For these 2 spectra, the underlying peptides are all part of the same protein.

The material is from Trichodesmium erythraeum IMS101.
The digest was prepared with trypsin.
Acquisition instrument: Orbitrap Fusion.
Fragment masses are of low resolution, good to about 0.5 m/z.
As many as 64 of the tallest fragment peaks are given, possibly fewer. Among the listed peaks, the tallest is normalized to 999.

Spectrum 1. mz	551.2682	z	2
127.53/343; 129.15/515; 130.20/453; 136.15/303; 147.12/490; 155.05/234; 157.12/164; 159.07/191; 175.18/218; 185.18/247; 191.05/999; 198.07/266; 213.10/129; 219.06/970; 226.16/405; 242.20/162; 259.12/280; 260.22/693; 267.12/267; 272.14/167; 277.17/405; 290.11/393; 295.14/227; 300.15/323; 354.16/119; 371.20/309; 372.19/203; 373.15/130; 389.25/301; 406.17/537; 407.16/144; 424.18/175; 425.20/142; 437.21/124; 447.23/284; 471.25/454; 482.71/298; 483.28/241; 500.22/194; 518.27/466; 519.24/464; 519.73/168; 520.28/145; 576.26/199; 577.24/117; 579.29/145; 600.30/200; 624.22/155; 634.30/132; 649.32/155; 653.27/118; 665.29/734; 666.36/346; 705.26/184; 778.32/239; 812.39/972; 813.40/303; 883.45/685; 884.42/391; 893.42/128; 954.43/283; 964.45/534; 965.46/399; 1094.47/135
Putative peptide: M[Oxidation]AAFFEELK
Estimated probability: 99%
Fragment annotation:
127.53/343 [?]; 129.15/515 [y1-H2O]; 130.20/453 [?]; 136.15/303 [?]; 147.12/490 [y1]; 155.05/234 [?]; 157.12/164 [?]; 159.07/191 [?]; 175.18/218 [?]; 185.18/247 [?]; 191.05/999 [a2]; 198.07/266 [?]; 213.10/129 [?]; 219.06/970 [b2]; 226.16/405 [?]; 242.20/162 [y2-H2O]; 259.12/280 [?]; 260.22/693 [y2]; 267.12/267 [?]; 272.14/167 [b3-H2O]; 277.17/405 [?]; 290.11/393 [b3]; 295.14/227 [?]; 300.15/323 [?]; 354.16/119 [?]; 371.20/309 [?]; 372.19/203 [?]; 373.15/130 [?]; 389.25/301 [y3]; 406.17/537 [?]; 407.16/144 [?]; 424.18/175 [?]; 425.20/142 [?]; 437.21/124 [b4]; 447.23/284 [?]; 471.25/454 [?]; 482.71/298 [?]; 483.28/241 [?]; 500.22/194 [y4-H2O]; 518.27/466 [y4]; 519.24/464 [?]; 519.73/168 [?]; 520.28/145 [?]; 576.26/199 [?]; 577.24/117 [?]; 579.29/145 [?]; 600.30/200 [?]; 624.22/155 [?]; 634.30/132 [?]; 649.32/155 [?]; 653.27/118 [?]; 665.29/734 [y5]; 666.36/346 [y5 isotope]; 705.26/184 [?]; 778.32/239 [?]; 812.39/972 [y6]; 813.40/303 [y6 isotope]; 883.45/685 [y7]; 884.42/391 [y7 isotope]; 893.42/128 [?]; 954.43/283 [y8]; 964.45/534 [?]; 965.46/399 [?]; 1094.47/135 [?]

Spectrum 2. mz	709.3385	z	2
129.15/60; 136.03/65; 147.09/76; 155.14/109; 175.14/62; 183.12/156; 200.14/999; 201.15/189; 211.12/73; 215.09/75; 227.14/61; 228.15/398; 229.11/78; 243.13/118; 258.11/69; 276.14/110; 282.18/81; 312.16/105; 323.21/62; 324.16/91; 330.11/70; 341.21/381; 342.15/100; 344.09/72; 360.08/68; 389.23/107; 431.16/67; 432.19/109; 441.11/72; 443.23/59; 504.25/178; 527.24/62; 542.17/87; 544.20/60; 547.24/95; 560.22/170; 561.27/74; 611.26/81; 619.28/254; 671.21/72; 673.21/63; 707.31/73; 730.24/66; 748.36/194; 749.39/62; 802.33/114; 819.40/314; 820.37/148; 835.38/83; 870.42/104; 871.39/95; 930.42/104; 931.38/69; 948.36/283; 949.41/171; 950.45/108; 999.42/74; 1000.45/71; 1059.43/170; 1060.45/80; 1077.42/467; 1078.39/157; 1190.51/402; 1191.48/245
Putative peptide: NLLEEAEDDLEK
Estimated probability: 99%
Fragment annotation:
129.15/60 [y1-H2O]; 136.03/65 [?]; 147.09/76 [y1]; 155.14/109 [?]; 175.14/62 [?]; 183.12/156 [?]; 200.14/999 [a2]; 201.15/189 [?]; 211.12/73 [b2-NH3]; 215.09/75 [?]; 227.14/61 [?]; 228.15/398 [b2]; 229.11/78 [?]; 243.13/118 [?]; 258.11/69 [y2-H2O]; 276.14/110 [y2]; 282.18/81 [?]; 312.16/105 [?]; 323.21/62 [b3-H2O]; 324.16/91 [b3-NH3]; 330.11/70 [?]; 341.21/381 [b3]; 342.15/100 [?]; 344.09/72 [?]; 360.08/68 [?]; 389.23/107 [y3]; 431.16/67 [?]; 432.19/109 [?]; 441.11/72 [?]; 443.23/59 [?]; 504.25/178 [y4]; 527.24/62 [?]; 542.17/87 [?]; 544.20/60 [?]; 547.24/95 [?]; 560.22/170 [?]; 561.27/74 [?]; 611.26/81 [?]; 619.28/254 [y5]; 671.21/72 [?]; 673.21/63 [?]; 707.31/73 [?]; 730.24/66 [y6-H2O]; 748.36/194 [y6]; 749.39/62 [y6 isotope]; 802.33/114 [y7-NH3]; 819.40/314 [y7]; 820.37/148 [y7 isotope]; 835.38/83 [?]; 870.42/104 [?]; 871.39/95 [?]; 930.42/104 [y8-H2O]; 931.38/69 [?]; 948.36/283 [y8]; 949.41/171 [y8 isotope]; 950.45/108 [?]; 999.42/74 [?]; 1000.45/71 [?]; 1059.43/170 [y9-H2O]; 1060.45/80 [?]; 1077.42/467 [y9]; 1078.39/157 [y9 isotope]; 1190.51/402 [y10]; 1191.48/245 [y10 isotope]

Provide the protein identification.
Band 7 protein (Tery_0313, Q119N5).

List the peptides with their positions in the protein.
NLLEEAEDDLEK (161-172), MAAFFEELK (385-393).

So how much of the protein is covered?
21 of the 423 residues, or 5%.